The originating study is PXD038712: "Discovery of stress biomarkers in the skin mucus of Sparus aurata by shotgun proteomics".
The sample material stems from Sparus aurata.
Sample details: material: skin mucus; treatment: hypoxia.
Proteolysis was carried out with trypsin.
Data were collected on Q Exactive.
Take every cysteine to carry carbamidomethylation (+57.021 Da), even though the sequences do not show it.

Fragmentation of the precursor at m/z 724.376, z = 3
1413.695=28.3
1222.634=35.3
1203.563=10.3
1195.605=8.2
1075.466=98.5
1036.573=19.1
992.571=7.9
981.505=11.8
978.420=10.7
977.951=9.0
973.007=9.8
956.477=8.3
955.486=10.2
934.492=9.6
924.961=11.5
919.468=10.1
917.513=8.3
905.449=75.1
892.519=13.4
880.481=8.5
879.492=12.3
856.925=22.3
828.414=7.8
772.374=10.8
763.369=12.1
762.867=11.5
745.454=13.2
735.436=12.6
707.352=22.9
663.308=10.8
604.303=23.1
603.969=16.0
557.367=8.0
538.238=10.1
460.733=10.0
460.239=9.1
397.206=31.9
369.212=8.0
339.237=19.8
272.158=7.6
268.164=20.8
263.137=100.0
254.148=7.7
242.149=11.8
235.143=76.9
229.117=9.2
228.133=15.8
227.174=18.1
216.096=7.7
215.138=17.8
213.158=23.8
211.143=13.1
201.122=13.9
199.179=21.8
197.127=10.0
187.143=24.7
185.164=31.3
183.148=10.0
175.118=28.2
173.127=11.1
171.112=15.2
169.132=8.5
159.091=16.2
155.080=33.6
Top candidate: VYVPGIEPLKPGEELEMDR (99%)
Molecular formula: C97H155N23O31S
Intensity explained: 60%
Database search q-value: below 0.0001
Protein match: Glutamate-rich WD repeat-containing protein 1 (GRWD1, A0A671XLD4)
Taxon: Sparus aurata
Precursor neutral mass: 2170.106 Da
Order not fixed by the main ion series: V1-Y2, I6-E7, P8-L9, G12-E14, L15-D18
Peaks accounted for:
1413.695=28.3 (y(12)+)
1222.634=35.3 (?)
1203.563=10.3 (y(10)+)
1195.605=8.2 (?)
1075.466=98.5 (y(9)+)
1036.573=19.1 (?)
992.571=7.9 (?)
981.505=11.8 (?)
978.420=10.7 (y(8)+)
977.951=9.0 (?)
973.007=9.8 (?)
956.477=8.3 (?)
955.486=10.2 (?)
934.492=9.6 (?)
924.961=11.5 (?)
919.468=10.1 (?)
917.513=8.3 (?)
905.449=75.1 (y(16)++)
892.519=13.4 (?)
880.481=8.5 (?)
879.492=12.3 (?)
856.925=22.3 (y(15)++)
828.414=7.8 (y(14)++)
772.374=10.8 (?)
763.369=12.1 (y(13)-H2O++ iso1)
762.867=11.5 (y(13)-H2O++)
745.454=13.2 (?)
735.436=12.6 (?)
707.352=22.9 (y(12)++)
663.308=10.8 (y(5)+)
604.303=23.1 (y(16)+++ iso1)
603.969=16.0 (y(16)+++)
557.367=8.0 (?)
538.238=10.1 (y(9)++)
460.733=10.0 (?)
460.239=9.1 (?)
397.206=31.9 (PGIE internal)
369.212=8.0 (?)
339.237=19.8 (PLK internal)
272.158=7.6 (?)
268.164=20.8 (PGI internal)
263.137=100.0 (b(2)+)
254.148=7.7 (VPG internal)
242.149=11.8 (?)
235.143=76.9 (a(2)+)
229.117=9.2 (?)
228.133=15.8 (?)
227.174=18.1 (?)
216.096=7.7 (?)
215.138=17.8 (?)
213.158=23.8 (?)
211.143=13.1 (PL internal)
201.122=13.9 (?)
199.179=21.8 (?)
197.127=10.0 (VP internal)
187.143=24.7 (?)
185.164=31.3 (?)
183.148=10.0 (PL-CO internal)
175.118=28.2 (y(1)+)
173.127=11.1 (?)
171.112=15.2 (GI internal)
169.132=8.5 (VP-CO internal)
159.091=16.2 (?)
155.080=33.6 (PG internal)